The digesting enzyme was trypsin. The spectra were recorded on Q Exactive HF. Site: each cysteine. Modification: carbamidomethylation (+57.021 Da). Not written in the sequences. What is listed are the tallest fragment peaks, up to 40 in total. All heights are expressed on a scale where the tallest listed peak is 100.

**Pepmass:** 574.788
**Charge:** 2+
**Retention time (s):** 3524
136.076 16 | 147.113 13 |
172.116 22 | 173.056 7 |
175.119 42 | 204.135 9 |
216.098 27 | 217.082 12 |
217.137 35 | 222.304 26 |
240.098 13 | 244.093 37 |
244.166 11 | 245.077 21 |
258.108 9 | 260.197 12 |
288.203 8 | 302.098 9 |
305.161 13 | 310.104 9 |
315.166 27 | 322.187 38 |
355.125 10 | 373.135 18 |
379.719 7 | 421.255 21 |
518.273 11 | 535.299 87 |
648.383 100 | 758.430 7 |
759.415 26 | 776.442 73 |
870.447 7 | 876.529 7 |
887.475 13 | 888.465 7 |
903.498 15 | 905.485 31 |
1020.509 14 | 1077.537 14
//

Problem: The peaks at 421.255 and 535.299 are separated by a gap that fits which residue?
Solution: With a residue mass of 114.043, asparagine (N) matches the gap of 114.044.

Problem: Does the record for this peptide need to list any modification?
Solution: The answer is no.

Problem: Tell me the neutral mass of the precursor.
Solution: 1147.561 Da, obtained as 2 × (m/z − 1.00728).

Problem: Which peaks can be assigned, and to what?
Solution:
- 173.06: int. GD
- 175.12: y1
- 216.10: a3
- 217.08: int. DE-CO
- 240.10: int. EQ-H2O
- 244.09: b3
- 245.08: int. DE
- 258.11: int. EQ
- 302.10: int. GDE
- 305.16: y2-NH3
- 322.19: y2
- 355.13: b4-H2O
- 373.14: b4
- 421.26: y3
- 518.27: y4-NH3
- 535.30: y4
- 648.38: y5
- 759.42: y6-NH3
- 776.44: y6
- 887.48: y7-H2O
- 888.47: y7-NH3
- 905.49: y7
- 1020.51: y8
- 1077.54: y9

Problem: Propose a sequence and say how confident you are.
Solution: AGDEQLNVFR (confident)

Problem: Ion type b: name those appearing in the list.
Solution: b3 and b4.